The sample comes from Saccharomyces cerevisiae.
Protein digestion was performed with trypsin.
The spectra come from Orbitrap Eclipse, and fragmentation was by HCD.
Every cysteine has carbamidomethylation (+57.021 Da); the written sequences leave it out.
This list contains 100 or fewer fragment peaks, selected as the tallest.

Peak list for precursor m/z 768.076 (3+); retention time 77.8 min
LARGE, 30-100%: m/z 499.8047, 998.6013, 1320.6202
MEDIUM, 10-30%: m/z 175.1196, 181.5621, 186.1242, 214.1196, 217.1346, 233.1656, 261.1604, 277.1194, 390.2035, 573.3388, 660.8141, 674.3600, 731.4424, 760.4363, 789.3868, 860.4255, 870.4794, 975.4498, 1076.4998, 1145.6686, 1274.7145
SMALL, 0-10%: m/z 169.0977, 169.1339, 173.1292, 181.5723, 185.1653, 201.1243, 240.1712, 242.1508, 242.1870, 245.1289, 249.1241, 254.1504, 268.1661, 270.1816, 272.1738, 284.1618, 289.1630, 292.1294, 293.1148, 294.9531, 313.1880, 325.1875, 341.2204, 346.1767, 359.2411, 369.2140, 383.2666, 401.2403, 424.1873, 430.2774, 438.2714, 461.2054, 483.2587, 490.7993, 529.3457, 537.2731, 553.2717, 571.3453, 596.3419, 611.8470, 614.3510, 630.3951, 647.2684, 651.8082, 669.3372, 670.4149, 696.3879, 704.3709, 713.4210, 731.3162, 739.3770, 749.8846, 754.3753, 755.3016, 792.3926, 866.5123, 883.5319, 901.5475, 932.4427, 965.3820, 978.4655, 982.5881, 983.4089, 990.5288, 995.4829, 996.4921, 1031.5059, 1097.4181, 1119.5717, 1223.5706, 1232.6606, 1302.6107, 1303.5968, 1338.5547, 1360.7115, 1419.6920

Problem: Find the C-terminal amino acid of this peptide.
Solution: Arginine (R)

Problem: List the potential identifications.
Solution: NVVSTLVK[+42.0106]VPFTDADGNTINR
Posterior probability: 99%

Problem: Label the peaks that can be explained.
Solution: 175.1196 = y1, 186.1242 = a2, 214.1196 = b2, 289.1630 = y2, 313.1880 = b3, 346.1767 = int(PFT), 383.2666 = int(LVK[+42.0106]), 401.2403 = int(VSTL), 461.2054 = int(PFTD), 483.2587 = b5-H2O, 596.3419 = b6-H2O, 614.3510 = b6, 647.2684 = int(PFTDAD), 651.8082 = y12-H2O²⁺, 660.8141 = y12²⁺, 674.3600 = y6, 696.3879 = b7-NH3, 713.4210 = b7, 789.3868 = y7, 860.4255 = y8, 883.5319 = b8, 975.4498 = y9, 982.5881 = b9, 1076.4998 = y10, 1223.5706 = y11, 1302.6107 = y12-H2O, 1303.5968 = y12-NH3, 1320.6202 = y12, 1419.6920 = y13

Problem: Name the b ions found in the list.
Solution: b2, b3, b6, b7, b8 and b9.